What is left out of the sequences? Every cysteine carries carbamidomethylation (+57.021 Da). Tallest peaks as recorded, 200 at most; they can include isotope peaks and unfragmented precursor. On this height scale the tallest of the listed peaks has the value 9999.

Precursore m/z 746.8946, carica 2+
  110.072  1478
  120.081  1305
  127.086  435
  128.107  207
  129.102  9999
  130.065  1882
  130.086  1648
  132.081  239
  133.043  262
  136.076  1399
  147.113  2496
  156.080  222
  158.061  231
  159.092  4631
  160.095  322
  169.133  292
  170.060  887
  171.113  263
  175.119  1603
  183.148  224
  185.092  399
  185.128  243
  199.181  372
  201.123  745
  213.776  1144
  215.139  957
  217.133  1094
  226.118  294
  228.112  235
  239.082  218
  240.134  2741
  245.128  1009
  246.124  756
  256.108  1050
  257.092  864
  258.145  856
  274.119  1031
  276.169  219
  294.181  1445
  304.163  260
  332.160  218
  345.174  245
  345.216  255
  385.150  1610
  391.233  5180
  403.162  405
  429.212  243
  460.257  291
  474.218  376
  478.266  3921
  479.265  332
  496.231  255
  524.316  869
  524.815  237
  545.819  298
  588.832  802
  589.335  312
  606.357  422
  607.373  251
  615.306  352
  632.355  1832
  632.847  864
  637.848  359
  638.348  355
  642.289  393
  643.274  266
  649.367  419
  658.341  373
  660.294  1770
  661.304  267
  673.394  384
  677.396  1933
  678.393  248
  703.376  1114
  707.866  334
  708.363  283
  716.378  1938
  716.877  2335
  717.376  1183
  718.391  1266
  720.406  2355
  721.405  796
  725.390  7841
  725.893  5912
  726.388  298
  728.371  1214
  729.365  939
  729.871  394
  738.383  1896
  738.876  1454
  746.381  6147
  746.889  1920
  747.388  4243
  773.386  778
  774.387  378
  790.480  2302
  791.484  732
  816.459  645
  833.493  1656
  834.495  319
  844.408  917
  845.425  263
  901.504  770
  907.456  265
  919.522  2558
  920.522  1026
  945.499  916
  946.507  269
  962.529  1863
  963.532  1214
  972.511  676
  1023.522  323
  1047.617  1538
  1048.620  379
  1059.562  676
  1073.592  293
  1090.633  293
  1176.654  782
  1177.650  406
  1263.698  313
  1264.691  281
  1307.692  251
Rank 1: WSEKEIAK(carb)SPFK
Probability: 90%
Calculated monoisotopic mass: 1491.7722 Da | Intensity explained: 42% | Bond coverage: 10 of 11 | Protein: Uncharacterized protein (DPMN_118122, A0A9D4JN80) | Residues: 133-144 | Taxon: Dreissena polymorpha | Observed mass: 1491.775 Da
Fragment ions:
147.113: y1
294.181: y2
391.233: y3
478.266: y4
649.367: y5
720.406: y6
833.493: y7
962.529: y8
1090.633: y9
545.819: y9^2+
274.119: b2
403.162: b3
660.294: b5
773.386: b6
844.408: b7
129.102: y1-H2O
130.086: y1-NH3
276.169: y2-H2O
460.257: y4-H2O
703.376: y6-NH3
816.459: y7-NH3
945.499: y8-NH3
1073.592: y9-NH3
256.108: b2-H2O
385.150: b3-H2O
642.289: b5-H2O
643.274: b5-NH3
246.124: a2
738.383: parent-NH3^2+
746.889: parent^2+
332.160: int(SPF)
474.218: int(SEKE)
120.081: F immonium
159.092: W immonium
160.095: W immonium 13C
479.265: y4 13C
721.405: y6 13C
774.387: b6 13C
834.495: y7 13C
946.507: y8-NH3 13C
963.532: y8 13C

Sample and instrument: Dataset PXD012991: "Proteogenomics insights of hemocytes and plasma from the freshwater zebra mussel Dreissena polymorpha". The sample was obtained from Dreissena polymorpha. Protein digestion was performed with trypsin. Instrument used: Q Exactive.